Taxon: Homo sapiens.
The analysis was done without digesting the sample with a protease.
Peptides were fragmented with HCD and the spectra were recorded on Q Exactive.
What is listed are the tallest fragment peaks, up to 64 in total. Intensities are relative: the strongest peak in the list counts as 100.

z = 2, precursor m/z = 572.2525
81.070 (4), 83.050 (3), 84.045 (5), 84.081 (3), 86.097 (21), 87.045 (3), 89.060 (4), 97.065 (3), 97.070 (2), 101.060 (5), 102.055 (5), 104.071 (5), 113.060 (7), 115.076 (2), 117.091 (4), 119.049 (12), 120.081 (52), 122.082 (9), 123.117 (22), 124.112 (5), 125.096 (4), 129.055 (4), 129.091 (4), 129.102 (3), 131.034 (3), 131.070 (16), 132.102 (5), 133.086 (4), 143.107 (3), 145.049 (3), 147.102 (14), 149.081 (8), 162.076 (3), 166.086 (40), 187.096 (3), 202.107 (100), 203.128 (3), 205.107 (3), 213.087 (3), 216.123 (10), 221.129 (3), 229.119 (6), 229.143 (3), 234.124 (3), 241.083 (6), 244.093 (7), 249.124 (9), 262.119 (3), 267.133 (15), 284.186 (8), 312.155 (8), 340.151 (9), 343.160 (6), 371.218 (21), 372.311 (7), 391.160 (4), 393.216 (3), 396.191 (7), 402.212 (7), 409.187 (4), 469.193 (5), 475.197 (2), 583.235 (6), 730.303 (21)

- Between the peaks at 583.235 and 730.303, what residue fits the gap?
  Observed 147.068, residue mass 147.068, matched to phenylalanine (F).

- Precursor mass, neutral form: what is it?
  That works out to 1142.490 Da: (m/z − 1.00728) × 2.

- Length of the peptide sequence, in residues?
  Its length is 9 residues.

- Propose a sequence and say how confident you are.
  [-17.0265]-QEVENFFTF
Chance of being right: 99%

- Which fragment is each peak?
  84.05 a1, 102.06 Imm-E, 120.08 Imm-F, 166.09 y1, 213.09 a2, 241.08 b2, 249.12 y2-18, 267.13 y2, 312.16 a3, 340.15 b3, 343.16 int. VEN, 391.16 int. ENF, 396.19 y3-18, 409.19 int. NFF, 469.19 b4, 583.24 b5, 730.30 b6